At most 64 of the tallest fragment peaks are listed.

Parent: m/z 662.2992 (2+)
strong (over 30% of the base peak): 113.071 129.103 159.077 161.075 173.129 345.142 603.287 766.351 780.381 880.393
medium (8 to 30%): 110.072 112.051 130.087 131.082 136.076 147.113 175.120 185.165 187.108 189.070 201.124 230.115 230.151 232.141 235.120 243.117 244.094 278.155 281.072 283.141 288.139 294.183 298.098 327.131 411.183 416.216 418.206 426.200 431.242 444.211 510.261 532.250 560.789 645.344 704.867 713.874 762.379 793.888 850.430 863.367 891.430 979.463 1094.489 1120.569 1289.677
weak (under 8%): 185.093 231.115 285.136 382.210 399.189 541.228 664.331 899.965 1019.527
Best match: TGADVNYANGEGR
Assignment confidence: 99%
PTMs: none; Elemental formula: C53H82N18O22; Observed mass: 1322.584 Da; Residues whose order the peaks leave open: T1-G2, G10-E11
Annotated peaks: y1 at 175.120, y2 at 232.141, y4 at 418.206, y5 at 532.250, y6 at 603.287, y7 at 766.351, y8 at 880.393, y9 at 979.463, y10 at 1094.489, b2 at 159.077, b3 at 230.115, b4 at 345.142, b5 at 444.211, y8-NH3 at 863.367, b4-H2O at 327.131, b5-H2O at 426.200, b6-NH3 at 541.228, a2 at 131.082, a5 at 416.216, internal-GAD at 244.094, immonium Y at 136.076, b3 M+1 at 231.115
Looks chimeric with: GMVIC[Carbamidomethyl]HPGQVKPHDHFK, charge 3, m/z 663.00; its peaks: y1 at 147.113, b2 at 189.070, b3 at 288.139, y2 at 294.183, y3 at 431.242, y6 at 780.381, y11 at 1289.677

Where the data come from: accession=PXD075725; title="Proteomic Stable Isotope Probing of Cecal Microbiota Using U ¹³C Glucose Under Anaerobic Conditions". Sample details: organism: mouse cecal microbiota; treatment: 100% U-13C glucose labelling; medium: deoxygenated M9 medium with 0.3 g/L sodium thioglycolate; setting: anaerobic incubation. The digesting enzyme was trypsin. MS/MS on Orbitrap Fusion Lumos, fragmentation by HCD.